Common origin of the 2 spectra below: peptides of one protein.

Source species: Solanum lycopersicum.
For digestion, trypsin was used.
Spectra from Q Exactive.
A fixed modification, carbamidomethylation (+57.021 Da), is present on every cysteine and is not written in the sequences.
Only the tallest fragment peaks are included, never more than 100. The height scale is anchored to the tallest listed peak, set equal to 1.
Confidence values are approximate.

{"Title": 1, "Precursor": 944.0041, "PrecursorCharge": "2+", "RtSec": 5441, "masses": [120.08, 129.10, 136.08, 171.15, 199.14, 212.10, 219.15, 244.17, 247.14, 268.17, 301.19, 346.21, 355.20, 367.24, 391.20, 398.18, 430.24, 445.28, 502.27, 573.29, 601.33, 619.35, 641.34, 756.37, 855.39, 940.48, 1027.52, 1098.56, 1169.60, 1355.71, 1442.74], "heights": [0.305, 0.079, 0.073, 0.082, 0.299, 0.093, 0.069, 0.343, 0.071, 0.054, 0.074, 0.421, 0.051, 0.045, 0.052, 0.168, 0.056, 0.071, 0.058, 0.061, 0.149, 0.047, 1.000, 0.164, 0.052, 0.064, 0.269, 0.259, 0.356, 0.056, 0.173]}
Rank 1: VVFVSSVAASALDPNWPK
Match probability: 99%
Interpreted peaks: 120.08 imm F; 129.10 y1-H2O+; 171.15 a2+; 199.14 b2+; 212.10 int PN; 219.15 int VF-CO; 244.17 y2+; 247.14 int VF; 346.21 b3+; 398.18 int PNW; 430.24 y3+; 445.28 b4+; 601.33 b6-H2O+; 619.35 b6+; 641.34 y5+; 756.37 y6+; 940.48 y8+; 1027.52 y9+; 1098.56 y10+; 1169.60 y11+; 1355.71 y13+; 1442.74 y14+

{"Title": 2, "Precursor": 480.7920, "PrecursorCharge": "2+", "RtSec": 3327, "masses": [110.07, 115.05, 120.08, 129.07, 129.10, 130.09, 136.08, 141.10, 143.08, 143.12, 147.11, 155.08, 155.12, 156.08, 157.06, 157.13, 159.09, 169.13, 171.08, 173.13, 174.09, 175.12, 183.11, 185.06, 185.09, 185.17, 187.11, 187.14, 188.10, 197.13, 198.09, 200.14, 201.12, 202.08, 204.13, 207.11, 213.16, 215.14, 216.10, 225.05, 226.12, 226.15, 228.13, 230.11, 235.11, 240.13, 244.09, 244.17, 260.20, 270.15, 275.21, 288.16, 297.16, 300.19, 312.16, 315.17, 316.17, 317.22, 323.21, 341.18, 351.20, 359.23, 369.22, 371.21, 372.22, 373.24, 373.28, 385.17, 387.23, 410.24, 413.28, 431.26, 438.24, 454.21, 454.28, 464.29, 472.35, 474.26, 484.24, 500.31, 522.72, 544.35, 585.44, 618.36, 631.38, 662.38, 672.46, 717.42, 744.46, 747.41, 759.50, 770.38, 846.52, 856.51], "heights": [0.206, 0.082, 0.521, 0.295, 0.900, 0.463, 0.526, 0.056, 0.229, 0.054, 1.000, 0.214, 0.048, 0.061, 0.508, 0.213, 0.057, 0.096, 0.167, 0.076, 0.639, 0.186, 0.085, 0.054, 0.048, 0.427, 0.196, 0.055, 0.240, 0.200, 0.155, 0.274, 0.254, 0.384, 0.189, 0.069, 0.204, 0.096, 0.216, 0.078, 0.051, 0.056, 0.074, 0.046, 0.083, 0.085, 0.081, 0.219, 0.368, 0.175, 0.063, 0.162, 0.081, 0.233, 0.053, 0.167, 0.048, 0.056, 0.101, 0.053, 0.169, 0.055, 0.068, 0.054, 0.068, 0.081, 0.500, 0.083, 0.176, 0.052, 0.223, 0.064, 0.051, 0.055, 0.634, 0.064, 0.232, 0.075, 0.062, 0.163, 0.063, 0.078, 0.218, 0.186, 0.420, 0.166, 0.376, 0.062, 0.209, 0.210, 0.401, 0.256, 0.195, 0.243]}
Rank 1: NSSSLVLIK
Match probability: 99%
Interpreted peaks: 129.10 y1-H2O+; 130.09 y1-NH3+; 147.11 y1+; 174.09 a2+; 185.06 b2-NH3+; 202.08 b2+; 260.20 y2+; 270.15 int SSL-H2O; 288.16 int SSL; 300.19 int SLV; 373.28 y3+; 387.23 int SSLV; 413.28 int SLVL; 472.35 y4+; 585.44 y5+; 672.46 y6+; 759.50 y7+

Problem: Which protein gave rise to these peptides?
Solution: Dihydroflavonol 4-reductase (A0A3Q7G8S3).

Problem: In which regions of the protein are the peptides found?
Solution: VVFVSSVAASALDPNWPK (596-613), NSSSLVLIK (684-692).

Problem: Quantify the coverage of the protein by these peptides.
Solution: They cover 27 of 802 residues (3%).